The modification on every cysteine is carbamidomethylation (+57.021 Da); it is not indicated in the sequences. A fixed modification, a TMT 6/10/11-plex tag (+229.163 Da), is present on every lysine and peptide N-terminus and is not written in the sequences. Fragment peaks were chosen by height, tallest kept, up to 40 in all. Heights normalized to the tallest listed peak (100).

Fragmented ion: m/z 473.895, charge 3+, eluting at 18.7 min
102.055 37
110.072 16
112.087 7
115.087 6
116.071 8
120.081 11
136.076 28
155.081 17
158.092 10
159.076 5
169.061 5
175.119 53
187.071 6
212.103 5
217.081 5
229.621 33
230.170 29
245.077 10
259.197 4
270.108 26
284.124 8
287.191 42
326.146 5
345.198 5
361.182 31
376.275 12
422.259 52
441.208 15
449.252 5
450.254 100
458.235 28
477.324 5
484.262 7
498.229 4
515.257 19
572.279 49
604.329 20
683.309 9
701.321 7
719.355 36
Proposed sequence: GYPGDEGGPGER, probability 0.99
Modifications: only the fixed ones
Backbone bonds with an ion: 9 of 11
Source protein: Collagen alpha-3(VI) chain (COL6A3, P12111)
Organism: Homo sapiens
Fragment ions: 102.055: imm(E), 112.087: imm(R-17), 136.076: imm(Y), 155.081: int(PG), 158.092: y1-17, 159.076: int(EG-28), 169.061: int(EG-18), 175.119: y1, 187.071: int(EG), 212.103: int(GGP), 217.081: int(DE-28), 229.621: y4^2, 230.170: cleaved tag, 245.077: int(DE), 259.197: a1, 270.108: int(PGD), 284.124: int(PGE), 287.191: b1, 361.182: y3, 422.259: a2, 441.208: y4-17, 450.254: b2, 458.235: y4, 498.229: y5-17, 515.257: y5, 572.279: y6, 604.329: b4, 683.309: y7-18, 701.321: y7, 719.355: b5

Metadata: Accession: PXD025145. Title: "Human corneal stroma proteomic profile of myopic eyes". Species of origin: Homo sapiens. Protein digestion was performed with trypsin. Recorded with HCD fragmentation (instrument: Q Exactive).